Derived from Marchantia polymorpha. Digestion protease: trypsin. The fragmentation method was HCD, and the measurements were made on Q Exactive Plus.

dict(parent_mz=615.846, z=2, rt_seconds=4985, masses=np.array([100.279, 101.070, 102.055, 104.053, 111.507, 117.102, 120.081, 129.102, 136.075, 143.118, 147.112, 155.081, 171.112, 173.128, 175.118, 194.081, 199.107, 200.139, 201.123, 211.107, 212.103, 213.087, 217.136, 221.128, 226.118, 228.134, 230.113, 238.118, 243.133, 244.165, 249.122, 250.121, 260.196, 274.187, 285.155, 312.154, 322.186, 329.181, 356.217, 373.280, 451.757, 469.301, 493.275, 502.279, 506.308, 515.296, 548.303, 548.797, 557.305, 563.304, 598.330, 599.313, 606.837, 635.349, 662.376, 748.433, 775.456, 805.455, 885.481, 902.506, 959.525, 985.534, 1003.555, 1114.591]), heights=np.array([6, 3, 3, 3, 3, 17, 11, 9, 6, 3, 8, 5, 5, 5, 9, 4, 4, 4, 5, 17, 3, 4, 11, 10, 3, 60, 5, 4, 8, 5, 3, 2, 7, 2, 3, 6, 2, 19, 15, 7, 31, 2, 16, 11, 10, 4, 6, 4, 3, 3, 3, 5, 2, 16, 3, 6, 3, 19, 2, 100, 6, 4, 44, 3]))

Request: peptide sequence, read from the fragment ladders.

Charge 2+ and m/z 615.846 put the neutral mass of the precursor at 1229.677 Da.

The y series goes from the C-terminus, and its starting value is water plus a proton (19.018):
y1 175.118: +156.100 = R
y2 322.186: +147.068 = F
y4 506.308: +184.122 = a mass that would fit A + L/I
y5 635.349: +129.041 = E
y6 748.433: +113.084 = L/I
y7 805.455: +57.022 = G
y8 902.506: +97.051 = P
y9 1003.555: +101.049 = T
Step from the last y ion to MH+: 227.13 = a mass that would fit A + R, or L/I + N, or Q + V

Starting from a proton (1.007), the b series reads from the N-terminus:
b2 228.134: +227.127 = a mass that would fit A + R, or L/I + N, or Q + V
b3 329.181: +101.047 = T

Putting the steps together: <gap 227.127>TPGLE<gap 184.122>FR. This is not a full sequence. L is written for L/I.

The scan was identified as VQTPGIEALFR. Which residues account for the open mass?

227.127: VQ, 227.127 by calculation
184.122: AL, 184.121 by calculation
The whole peptide comes to 1229.677 Da, against 1229.677 measured.

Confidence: firm
Fragment annotation: 175.118 = y1, 322.186 = y2, 506.308 = y4, 635.349 = y5, 748.433 = y6, 805.455 = y7, 902.506 = y8, 451.757 = y8^2, 1003.555 = y9, 502.279 = y9^2, 228.134 = b2, 329.181 = b3, 885.481 = y8-17, 493.275 = y9-18^2, 1114.591 = y10-17, 557.305 = y10-18^2, 211.107 = b2-17, 312.154 = b3-17, 200.139 = a2, 606.837 = precursor-18^2, 143.118 = internal-GI-28, 155.081 = internal-PG, 171.112 = internal-GI, 199.107 = internal-TP, 212.103 = internal-QT-18, 230.113 = internal-QT, 243.133 = internal-IE, 101.070 = Imm-Q, 102.055 = Imm-E, 120.081 = Imm-F